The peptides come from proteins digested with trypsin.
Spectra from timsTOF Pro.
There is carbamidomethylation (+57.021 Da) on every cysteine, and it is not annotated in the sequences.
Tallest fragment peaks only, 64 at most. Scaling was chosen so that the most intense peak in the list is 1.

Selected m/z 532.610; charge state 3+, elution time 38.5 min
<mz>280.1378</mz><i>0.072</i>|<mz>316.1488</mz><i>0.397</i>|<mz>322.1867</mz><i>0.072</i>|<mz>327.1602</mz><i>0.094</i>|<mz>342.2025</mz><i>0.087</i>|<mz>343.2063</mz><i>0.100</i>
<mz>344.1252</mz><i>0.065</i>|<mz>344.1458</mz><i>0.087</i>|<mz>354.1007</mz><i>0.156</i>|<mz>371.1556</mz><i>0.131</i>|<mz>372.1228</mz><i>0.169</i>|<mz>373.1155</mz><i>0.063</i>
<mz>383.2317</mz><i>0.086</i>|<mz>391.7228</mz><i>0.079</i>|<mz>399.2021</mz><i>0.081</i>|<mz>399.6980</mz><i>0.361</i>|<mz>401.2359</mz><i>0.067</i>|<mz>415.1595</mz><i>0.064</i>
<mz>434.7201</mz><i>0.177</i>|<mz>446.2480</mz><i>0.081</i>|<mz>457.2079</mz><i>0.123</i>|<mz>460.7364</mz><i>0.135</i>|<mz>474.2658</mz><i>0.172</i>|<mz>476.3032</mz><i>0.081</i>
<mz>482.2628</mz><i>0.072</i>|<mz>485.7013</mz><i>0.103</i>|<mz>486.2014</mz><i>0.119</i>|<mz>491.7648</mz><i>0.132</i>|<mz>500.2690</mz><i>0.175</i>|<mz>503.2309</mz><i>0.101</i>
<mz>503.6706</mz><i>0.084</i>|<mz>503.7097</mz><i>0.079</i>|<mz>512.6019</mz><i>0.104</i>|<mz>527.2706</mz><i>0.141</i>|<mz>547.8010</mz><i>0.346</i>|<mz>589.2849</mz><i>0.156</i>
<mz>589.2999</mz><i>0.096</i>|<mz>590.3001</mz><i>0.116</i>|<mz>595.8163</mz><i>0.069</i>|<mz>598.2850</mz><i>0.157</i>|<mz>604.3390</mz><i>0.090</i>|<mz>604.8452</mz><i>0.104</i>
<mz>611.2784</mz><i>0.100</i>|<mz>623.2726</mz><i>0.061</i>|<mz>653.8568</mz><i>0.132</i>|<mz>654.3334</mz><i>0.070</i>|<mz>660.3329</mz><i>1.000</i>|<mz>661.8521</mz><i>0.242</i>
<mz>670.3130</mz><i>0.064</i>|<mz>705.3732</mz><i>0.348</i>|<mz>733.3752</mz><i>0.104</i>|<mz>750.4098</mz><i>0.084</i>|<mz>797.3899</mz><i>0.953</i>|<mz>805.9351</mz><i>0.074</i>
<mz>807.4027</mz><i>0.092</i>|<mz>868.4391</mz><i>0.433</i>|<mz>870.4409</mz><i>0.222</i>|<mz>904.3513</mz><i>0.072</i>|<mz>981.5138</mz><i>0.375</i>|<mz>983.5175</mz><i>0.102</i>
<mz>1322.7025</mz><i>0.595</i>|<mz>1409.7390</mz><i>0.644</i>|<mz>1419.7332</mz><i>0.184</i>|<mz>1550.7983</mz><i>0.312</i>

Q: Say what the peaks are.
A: 474.27 (y(4)) | 589.30 (y(5) +D) | 660.33 (y(6) +A) | 797.39 (y(7) +H) | 399.20 (y(7)(2+)) | 868.44 (y(8) +A) | 434.72 (y(8)(2+)) | 981.51 (y(9) +L) | 547.80 (y(10)(2+) +I) | 604.34 (y(11)(2+) +L) | 1322.70 (y(12) +D) | 661.85 (y(12)(2+)) | 1409.74 (y(13) +S) | 705.37 (y(13)(2+)) | 482.26 (y(9)-H2O(2+)) | 316.15 (internal SDL) | 322.19 (internal LAH) | 342.20 (internal DLI) | 344.15 (internal DDL) | 604.85 (y(11)(2+)+i)

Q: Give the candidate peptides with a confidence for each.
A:
1. WSDLILAHADDLAR	confident